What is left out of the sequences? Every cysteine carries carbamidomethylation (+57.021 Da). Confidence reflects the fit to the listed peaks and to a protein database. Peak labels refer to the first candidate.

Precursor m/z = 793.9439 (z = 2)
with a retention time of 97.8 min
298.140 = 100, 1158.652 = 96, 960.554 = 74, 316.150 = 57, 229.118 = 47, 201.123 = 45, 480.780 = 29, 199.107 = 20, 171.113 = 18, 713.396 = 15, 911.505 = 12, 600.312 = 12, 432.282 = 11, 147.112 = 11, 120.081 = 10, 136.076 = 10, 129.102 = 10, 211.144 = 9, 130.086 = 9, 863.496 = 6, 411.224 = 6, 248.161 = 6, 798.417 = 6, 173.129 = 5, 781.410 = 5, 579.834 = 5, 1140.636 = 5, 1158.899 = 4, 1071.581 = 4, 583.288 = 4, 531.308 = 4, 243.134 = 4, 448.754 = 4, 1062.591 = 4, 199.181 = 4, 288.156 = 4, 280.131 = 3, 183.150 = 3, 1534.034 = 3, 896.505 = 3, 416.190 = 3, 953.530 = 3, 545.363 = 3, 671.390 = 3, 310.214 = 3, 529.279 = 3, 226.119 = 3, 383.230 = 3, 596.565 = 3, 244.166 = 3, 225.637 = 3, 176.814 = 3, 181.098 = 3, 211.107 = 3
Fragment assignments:
| m/z | ion |
|---|---|
| 120.081 | imm F |
| 129.102 | y1-H2O |
| 130.086 | y1-NH3 |
| 147.112 | y1 |
| 171.113 | internal PT-CO |
| 181.098 | internal PT-H2O |
| 183.150 | internal LP-CO |
| 199.107 | internal PT |
| 201.123 | a2 |
| 211.107 | b2-H2O |
| 211.144 | internal LP |
| 229.118 | b2 |
| 248.161 | y2 |
| 288.156 | a3 |
| 298.140 | b3-H2O |
| 316.150 | b3 |
| 411.224 | b4-H2O |
| 416.190 | internal PGNF |
| 432.282 | y4 |
| 480.780 | y9^2 |
| 529.279 | internal PGNFL |
| 531.308 | y10^2 |
| 545.363 | y5 |
| 579.834 | y11^2 |
| 600.312 | internal PGNFLA |
| 781.410 | b8 |
| 863.496 | y8 |
| 960.554 | y9 |
| 1140.636 | y11-H2O |
| 1158.652 | y11 |
Peptide: DLSLPTPGNFLAITK (prob. 99%)
Theoretical neutral mass: 1585.8716 Da
Precursor mass error: +1.1 ppm
Cleavages seen: 11 of 14
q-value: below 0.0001
Protein's organism: Solanum lycopersicum
Order not fixed by the main ion series: D1-L2, N9-F10, A12-I13

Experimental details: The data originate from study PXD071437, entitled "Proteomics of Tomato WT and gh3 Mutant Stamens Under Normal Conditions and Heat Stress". Species: Solanum lycopersicum. Proteolysis: trypsin. The spectra were recorded on Q Exactive.